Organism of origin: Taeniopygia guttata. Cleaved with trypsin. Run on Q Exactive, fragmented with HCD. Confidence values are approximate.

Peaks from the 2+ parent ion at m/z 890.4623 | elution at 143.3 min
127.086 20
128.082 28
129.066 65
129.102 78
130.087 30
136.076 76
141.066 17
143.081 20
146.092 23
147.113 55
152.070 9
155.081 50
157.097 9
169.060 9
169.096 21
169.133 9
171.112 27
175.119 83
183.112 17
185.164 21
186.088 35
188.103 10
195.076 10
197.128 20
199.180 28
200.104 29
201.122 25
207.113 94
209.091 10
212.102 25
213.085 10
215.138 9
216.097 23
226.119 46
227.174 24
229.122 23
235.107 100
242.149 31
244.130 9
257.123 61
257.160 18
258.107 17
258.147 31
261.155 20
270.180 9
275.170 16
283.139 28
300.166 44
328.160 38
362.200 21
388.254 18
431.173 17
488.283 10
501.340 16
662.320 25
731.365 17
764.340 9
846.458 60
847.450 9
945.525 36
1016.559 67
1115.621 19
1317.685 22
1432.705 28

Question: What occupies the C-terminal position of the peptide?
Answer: That is lysine (K).

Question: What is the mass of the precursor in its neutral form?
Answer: Result 1778.910 Da; calc: (m/z − 1.00728) × 2.

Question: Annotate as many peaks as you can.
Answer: 147.11 -> y1, 275.17 -> y2, 388.25 -> y3, 501.34 -> y4, 846.46 -> y7, 945.53 -> y8, 1016.56 -> y9, 1115.62 -> y10, 1317.69 -> y12, 1432.71 -> y13, 235.11 -> b2, 764.34 -> b7, 129.10 -> y1-18, 130.09 -> y1-17, 257.16 -> y2-18, 258.15 -> y2-17, 207.11 -> a2, 270.18 -> int VAV, 431.17 -> int LDSD, 136.08 -> immonium Y

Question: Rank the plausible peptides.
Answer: AYLDSDVAVSEELIQK (prob. 90%)

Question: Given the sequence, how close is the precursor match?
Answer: The error is +9.1 ppm, given a calculated m/z of 890.4542.